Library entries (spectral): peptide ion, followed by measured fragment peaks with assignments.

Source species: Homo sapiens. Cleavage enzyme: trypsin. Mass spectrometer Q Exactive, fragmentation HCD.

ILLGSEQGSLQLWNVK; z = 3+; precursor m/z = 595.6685
- 1044.5801:70 [y9]
- 987.5600:21 [y8]
- 978.5308:55
- 977.5474:103
- 960.5330:40
- 900.5216:60 [y7]
- 891.3991:95
- 885.4623:40 [b9]
- 873.3830:49
- 867.4506:63 [b9-H2O]
- 864.4627:111
- 830.4932:59
- 787.4444:149 [y6]
- 779.4245:21
- 770.4230:133 [y6-NH3]
- 769.4362:22
- 754.3747:22
- 717.4106:71
- 692.4037:62
- 677.3483:35
- 664.3138:24
- 659.3878:243 [y5]
- 643.2831:35
- 624.3172:23
- 579.3242:68
- 550.3016:35
- 549.2884:69
- 546.3033:329 [y4]
- 542.2693:39 [int. QLWN]
- 529.2734:22 [y4-NH3]
- 517.2401:57
- 515.3179:68
- 515.2503:25
- 500.2124:37
- 497.2374:45
- 482.2650:47
- 414.2134:67 [int. LWN]
- 385.2245:66
- 384.1514:43
- 369.1753:44
- 360.2243:195 [y3]
- 343.1972:62 [y3-NH3]
- 341.2196:20
- 327.1659:22
- 301.1287:123
- 300.1702:56
- 288.1341:22
- 286.1404:63
- 284.1024:49
- 265.1544:113
- 258.1444:63 [int. LGS]
- 258.1073:37
- 256.0916:39
- 249.1228:49
- 246.1810:136 [y2]
- 242.1496:103
- 240.1335:87 [int. LGS-H2O]
- 240.0970:41
- 231.1256:78
- 228.0975:59
- 227.1750:425 [b2]
- 221.1283:22
- 217.0812:23
- 215.1389:22
- 214.1550:46
- 213.1595:107
- 212.1034:49
- 201.1231:86
- 200.1391:47
- 199.1803:650 [a2]
- 199.0716:43
- 197.1288:67
- 189.0865:21
- 186.1234:74
- 185.1645:135
- 185.1275:23
- 183.1484:44
- 175.1187:61
- 173.1286:74
- 171.1131:65
- 166.0861:639
- 159.0914:211 [imm(W)]
- 159.0779:29
- 147.1125:189 [y1]
- 145.0606:57
- 143.1179:97
- 141.1021:38
- 141.0655:22
- 137.1165:74
- 136.0758:145
- 131.1180:23
- 130.0864:88 [y1-NH3]
- 130.0651:23
- 129.1023:163 [y1-H2O]
- 129.0661:58
- 120.0810:999
- 110.0716:81
- 103.0545:24
- 102.0551:101 [imm(E)]
- 101.0713:176 [imm(Q)]
Reliability: confident